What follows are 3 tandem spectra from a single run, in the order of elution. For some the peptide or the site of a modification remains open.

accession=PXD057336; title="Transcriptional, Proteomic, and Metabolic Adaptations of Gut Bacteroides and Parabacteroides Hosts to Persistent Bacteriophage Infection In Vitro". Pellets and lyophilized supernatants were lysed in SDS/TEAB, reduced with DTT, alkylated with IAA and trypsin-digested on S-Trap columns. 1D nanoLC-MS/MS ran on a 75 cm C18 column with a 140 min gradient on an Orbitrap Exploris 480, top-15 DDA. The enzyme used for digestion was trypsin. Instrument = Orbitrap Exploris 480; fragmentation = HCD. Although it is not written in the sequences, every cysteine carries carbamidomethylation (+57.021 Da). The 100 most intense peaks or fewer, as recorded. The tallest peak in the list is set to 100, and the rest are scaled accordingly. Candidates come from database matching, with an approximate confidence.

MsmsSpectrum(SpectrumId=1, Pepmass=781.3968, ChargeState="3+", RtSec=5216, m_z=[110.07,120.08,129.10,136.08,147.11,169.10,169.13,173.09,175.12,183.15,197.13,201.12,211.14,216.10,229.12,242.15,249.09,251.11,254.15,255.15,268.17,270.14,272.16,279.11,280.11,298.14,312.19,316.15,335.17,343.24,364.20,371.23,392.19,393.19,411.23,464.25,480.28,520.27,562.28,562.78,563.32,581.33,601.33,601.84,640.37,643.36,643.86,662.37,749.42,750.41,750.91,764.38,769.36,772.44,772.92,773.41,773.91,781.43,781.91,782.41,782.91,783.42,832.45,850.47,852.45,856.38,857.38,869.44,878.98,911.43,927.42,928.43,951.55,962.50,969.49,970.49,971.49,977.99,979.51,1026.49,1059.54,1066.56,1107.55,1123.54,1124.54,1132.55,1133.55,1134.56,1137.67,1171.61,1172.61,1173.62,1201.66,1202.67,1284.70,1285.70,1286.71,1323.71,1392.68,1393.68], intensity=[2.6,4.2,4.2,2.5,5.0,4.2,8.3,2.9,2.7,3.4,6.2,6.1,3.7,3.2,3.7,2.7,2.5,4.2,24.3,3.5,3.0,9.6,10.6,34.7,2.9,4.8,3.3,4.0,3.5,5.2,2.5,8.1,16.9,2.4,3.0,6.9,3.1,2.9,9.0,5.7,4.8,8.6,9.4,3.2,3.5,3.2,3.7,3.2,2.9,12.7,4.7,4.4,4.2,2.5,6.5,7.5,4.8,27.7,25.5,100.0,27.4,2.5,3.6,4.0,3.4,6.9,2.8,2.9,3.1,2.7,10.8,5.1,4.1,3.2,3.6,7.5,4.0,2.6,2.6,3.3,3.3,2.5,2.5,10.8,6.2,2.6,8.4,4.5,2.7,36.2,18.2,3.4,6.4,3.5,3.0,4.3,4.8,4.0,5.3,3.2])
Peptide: no confident match

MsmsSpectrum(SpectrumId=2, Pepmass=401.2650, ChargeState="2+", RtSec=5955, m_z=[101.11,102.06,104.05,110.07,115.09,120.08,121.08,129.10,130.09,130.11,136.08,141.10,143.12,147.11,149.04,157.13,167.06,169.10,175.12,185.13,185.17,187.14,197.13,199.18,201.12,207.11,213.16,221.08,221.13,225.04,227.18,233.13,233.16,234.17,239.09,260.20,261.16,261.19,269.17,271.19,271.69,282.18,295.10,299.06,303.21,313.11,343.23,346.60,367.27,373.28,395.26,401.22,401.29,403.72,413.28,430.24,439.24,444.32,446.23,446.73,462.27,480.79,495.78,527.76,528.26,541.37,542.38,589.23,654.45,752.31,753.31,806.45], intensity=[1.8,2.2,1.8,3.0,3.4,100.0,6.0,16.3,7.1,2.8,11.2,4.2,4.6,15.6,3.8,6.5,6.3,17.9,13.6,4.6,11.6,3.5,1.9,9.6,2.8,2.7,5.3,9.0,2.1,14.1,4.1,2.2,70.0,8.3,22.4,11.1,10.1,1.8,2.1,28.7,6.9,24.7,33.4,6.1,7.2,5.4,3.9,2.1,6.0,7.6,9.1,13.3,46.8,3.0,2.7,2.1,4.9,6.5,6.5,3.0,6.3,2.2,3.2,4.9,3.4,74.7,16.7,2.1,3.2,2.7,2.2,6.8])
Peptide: FLPAILK
Estimated confidence: high, 95%
Bond coverage: 6 of 6
Ions assigned:
| m/z | ion |
|---|---|
| 101.11 | K immonium |
| 120.08 | F immonium |
| 121.08 | F immonium 13C |
| 129.10 | y1-H2O |
| 130.09 | y1-NH3 |
| 130.11 | y1-H2O 13C |
| 141.10 | internal-PA-CO |
| 147.11 | y1 |
| 157.13 | internal-AI-CO |
| 169.10 | internal-PA |
| 185.13 | internal-AI |
| 199.18 | internal-IL-CO |
| 227.18 | internal-IL |
| 233.16 | a2 |
| 234.17 | a2 13C |
| 260.20 | y2 |
| 261.16 | b2 |
| 271.19 | y5^2 |
| 271.69 | y5^2 13C |
| 282.18 | internal-LPA |
| 373.28 | y3 |
| 395.26 | internal-LPAI |
| 444.32 | y4 |
| 541.37 | y5 |
| 542.38 | y5 13C |
| 654.45 | y6 |

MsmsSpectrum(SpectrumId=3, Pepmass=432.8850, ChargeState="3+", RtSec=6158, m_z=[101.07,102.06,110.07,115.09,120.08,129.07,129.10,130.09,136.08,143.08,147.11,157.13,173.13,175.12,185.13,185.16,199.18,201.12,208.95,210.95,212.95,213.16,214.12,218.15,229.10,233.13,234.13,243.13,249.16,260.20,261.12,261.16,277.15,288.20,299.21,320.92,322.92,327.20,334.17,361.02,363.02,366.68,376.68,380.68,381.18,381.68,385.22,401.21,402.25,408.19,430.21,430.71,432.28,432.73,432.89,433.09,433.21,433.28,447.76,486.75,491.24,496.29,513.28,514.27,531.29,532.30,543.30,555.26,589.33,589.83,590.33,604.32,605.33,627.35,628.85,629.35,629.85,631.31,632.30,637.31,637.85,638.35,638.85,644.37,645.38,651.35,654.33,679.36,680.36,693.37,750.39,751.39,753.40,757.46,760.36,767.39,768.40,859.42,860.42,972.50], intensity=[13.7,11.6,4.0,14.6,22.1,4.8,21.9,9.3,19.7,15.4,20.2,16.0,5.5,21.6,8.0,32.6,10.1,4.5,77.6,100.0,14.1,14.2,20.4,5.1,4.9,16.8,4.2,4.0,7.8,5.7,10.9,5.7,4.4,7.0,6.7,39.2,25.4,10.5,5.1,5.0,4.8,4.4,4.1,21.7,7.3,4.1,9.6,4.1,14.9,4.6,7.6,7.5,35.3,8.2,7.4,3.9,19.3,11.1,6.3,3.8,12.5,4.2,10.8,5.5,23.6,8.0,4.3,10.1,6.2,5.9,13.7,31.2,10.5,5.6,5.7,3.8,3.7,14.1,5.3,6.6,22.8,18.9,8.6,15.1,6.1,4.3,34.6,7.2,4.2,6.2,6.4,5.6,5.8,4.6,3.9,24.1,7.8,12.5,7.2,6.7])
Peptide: no confident match